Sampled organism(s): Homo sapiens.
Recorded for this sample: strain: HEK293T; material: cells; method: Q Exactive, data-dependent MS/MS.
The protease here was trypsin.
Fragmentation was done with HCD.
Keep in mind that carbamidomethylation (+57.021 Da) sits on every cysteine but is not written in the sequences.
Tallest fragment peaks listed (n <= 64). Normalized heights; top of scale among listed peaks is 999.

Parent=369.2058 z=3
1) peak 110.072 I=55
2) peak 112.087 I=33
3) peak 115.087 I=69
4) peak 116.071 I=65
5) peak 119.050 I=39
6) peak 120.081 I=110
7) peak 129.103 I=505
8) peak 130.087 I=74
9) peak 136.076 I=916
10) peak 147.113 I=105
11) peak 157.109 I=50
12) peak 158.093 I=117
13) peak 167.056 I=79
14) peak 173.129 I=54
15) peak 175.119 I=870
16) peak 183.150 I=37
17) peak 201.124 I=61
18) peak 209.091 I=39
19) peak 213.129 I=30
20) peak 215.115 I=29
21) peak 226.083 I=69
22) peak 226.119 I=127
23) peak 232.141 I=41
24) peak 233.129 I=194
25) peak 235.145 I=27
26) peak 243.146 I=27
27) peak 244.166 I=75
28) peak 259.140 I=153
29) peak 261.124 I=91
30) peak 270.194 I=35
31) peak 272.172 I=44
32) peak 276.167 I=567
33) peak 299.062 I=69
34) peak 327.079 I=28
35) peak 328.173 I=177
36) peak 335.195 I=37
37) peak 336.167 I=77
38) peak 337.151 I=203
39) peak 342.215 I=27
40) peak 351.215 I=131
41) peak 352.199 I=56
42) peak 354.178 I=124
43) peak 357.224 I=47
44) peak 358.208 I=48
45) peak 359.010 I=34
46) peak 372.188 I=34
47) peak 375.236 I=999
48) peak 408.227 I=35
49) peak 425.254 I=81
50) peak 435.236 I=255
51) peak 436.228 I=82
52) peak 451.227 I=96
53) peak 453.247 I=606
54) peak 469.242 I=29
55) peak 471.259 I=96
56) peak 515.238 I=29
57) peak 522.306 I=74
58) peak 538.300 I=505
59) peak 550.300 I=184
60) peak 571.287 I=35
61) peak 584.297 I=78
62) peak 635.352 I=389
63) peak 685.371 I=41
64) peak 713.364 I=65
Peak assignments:
175.119,y1 +R
276.167,y2 +T
375.236,y3 +V
538.300,y4 +Y
635.352,y5 +P
372.188,b3 +ENK
471.259,b4 +V
157.109,y1-H2O
158.093,y1-NH3
259.140,y2-NH3
357.224,y3-H2O
358.208,y3-NH3
226.083,b2-H2O
354.178,b3-H2O
453.247,b4-H2O
550.300,b5-H2O
713.364,b6-H2O
173.129,VT-CO internal
201.124,VT internal
233.129,PY-CO internal
243.146,NK internal
261.124,PY internal
342.215,NKV internal
112.087,Imm-R-NH3
136.076,Imm-Y
Possible sequences: {"ENKVPYVTR": "99%"}
Modifications: none; Calculated monoisotopic mass: 1104.5928 Da; Intensity explained: 66%; Cleavages seen: 6 of 8; Neutral mass: 1104.596 Da; Residues the ladder does not order: E1-K3